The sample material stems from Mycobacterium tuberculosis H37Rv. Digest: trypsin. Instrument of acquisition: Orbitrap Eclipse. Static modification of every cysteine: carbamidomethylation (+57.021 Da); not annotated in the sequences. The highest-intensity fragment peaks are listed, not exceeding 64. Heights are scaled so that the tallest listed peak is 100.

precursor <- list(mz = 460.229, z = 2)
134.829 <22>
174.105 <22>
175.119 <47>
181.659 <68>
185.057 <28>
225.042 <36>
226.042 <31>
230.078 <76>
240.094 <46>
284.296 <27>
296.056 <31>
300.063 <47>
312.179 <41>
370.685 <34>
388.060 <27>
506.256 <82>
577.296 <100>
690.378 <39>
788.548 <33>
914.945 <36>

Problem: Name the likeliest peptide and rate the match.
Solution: DNLAGHHR - 99%

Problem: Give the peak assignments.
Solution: 175.119 y1 | 230.078 b2 | 312.179 y2 | 506.256 y4 | 577.296 y5 | 690.378 y6

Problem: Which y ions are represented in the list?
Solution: y1, y2, y4, y5 and y6.